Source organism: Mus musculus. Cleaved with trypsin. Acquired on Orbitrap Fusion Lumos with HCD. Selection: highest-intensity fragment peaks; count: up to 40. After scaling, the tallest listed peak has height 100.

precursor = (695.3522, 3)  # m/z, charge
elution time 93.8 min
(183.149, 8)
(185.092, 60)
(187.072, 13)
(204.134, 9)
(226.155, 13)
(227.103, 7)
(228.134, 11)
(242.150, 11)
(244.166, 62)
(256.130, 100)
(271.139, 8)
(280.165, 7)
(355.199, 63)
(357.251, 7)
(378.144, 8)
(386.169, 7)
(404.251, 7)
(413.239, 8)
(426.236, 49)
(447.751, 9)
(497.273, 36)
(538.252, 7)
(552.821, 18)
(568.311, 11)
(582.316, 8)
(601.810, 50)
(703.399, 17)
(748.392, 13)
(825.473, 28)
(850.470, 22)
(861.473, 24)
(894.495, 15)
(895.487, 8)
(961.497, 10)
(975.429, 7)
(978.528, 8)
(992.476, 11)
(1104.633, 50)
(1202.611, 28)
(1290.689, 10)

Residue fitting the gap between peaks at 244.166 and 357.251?
A difference of 113.085 is observed; it matches leucine or isoleucine (L/I), residue mass 113.084.

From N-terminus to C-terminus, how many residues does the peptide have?
Residue count: 21.

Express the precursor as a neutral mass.
The expression (m/z − 1.00728) × 3 evaluates to 2083.035 Da.

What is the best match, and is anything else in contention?
(ac)-AAAVAAAGAGEPLS(ph)PEELLPK, probability 99%

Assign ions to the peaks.
b2 at 185.09, GE internal at 187.07, y2-H2O at 226.16, EP internal at 227.10, a3 at 228.13, AAV internal at 242.15, y2 at 244.17, b3 at 256.13, AAAG internal at 271.14, b4 at 355.20, y3 at 357.25, PLS(ph) internal at 378.14, y7^2 at 413.24, b5 at 426.24, y8-H3PO4^2 at 447.75, b6 at 497.27, y10-H3PO4^2 at 552.82, b7 at 568.31, PEELL internal at 582.32, y10^2 at 601.81, y7 at 825.47, y8-H3PO4 at 894.50, y8 at 992.48, y10-H3PO4 at 1104.63, y10 at 1202.61, y12-H3PO4 at 1290.69

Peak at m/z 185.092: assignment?
mz=185.092; ion=b2; description=the first 2 residues (AA), charge 1+

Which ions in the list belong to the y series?
y2, y3, y7, y8 and y10.

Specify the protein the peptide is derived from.
Mitochondrial import receptor subunit TOM22 homolog (Tomm22, Q9CPQ3), residues 2 to 22.

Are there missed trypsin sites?
Missed cleavages: none.